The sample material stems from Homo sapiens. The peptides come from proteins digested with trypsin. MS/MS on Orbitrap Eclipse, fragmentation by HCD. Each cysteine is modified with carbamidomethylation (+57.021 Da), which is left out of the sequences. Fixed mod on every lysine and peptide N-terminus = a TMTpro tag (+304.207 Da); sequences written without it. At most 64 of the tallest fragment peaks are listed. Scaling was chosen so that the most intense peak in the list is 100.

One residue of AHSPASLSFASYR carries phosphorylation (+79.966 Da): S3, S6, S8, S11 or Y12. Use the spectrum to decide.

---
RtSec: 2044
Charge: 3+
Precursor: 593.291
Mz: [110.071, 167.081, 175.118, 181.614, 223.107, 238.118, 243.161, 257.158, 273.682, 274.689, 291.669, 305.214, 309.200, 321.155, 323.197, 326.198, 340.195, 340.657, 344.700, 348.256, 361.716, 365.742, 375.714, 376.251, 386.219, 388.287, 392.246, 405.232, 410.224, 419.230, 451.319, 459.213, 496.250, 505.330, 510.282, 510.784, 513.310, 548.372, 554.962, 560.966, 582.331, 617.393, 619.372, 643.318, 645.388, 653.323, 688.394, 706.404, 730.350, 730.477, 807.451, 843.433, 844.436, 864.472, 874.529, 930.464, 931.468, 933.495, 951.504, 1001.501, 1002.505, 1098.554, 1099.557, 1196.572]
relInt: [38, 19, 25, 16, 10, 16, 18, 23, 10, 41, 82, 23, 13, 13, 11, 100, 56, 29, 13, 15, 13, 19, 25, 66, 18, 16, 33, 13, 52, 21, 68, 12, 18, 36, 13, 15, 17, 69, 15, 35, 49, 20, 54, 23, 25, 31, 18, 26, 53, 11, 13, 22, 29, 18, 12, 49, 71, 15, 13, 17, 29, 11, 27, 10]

b3²⁺ at 340.657, y8 at 930.464 and y9 at 1001.501 can be matched with the modification on S3, but not with it on S6. b3²⁺ at 340.657, y6 at 730.350 and y8 at 930.464 can be explained by S3 but not by S8. b3²⁺ at 340.657, y6 at 730.350 and y8 at 930.464 will fit S3 but will not fit S11. The location is S3: AHS(ph)PASLSFASYR.

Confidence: 99%
Interpreted peaks:
291.669	b3-H3PO4²⁺
376.251	b1
340.195	b4-H3PO4²⁺
730.350	y6
930.464	y8
582.331	b3-H3PO4
110.071	immonium H
340.657	b3²⁺
175.118	y1
375.714	b5-H3PO4²⁺
643.318	y5
257.158	b2²⁺
305.214	intact tag
843.433	y7
419.230	b6-H3PO4²⁺
496.250	y4
1001.501	y9
513.310	b2
348.256	a1
321.155	y2-NH3
459.213	b6-H2O²⁺
1098.554	y10